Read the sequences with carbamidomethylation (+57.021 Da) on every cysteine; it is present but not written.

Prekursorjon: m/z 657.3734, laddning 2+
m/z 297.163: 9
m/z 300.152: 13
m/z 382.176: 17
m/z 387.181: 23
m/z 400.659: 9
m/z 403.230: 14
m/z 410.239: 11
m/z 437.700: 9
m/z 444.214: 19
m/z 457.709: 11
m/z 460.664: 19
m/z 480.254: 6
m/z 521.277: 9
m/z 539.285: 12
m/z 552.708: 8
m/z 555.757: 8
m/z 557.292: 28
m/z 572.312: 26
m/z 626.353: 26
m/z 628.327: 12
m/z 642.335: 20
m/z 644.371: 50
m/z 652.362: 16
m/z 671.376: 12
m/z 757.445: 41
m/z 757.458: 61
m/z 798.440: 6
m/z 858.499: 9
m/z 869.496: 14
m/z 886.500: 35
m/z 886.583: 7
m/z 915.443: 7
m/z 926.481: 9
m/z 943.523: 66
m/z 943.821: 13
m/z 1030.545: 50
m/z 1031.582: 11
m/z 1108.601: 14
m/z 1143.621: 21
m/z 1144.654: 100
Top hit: AVLSGEIAGLDLR (confidence 0.99)
PTMs: none; Molecular formula: C57H100N16O19; Calculated monoisotopic mass: 1312.7351 Da; Intensity explained: 51%; Bond coverage: 8 of 12
Peak labels: 403.230 [y3], 410.239 [b5-18], 539.285 [b6-18], 557.292 [b6], 572.312 [y11^2], 626.353 [y6-18], 644.371 [y6], 652.362 [b7-18], 757.458 [y7], 798.440 [b9], 886.500 [y8], 926.481 [y9-17], 943.523 [y9], 1030.545 [y10], 1143.621 [y11]

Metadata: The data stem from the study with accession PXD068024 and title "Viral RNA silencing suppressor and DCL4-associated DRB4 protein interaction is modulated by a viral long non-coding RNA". Sample organism: Nicotiana benthamiana. Conditions of this sample: material: leaf; treatment: TurboID-EYFP-p14 (bait); extract: streptavidin enrichment of biotinylated proteins; dose: 200 µM biotin; time: 40 h post-infiltration plus 6 h biotin; method: timsTOF Pro 2, DDA. Protease: trypsin.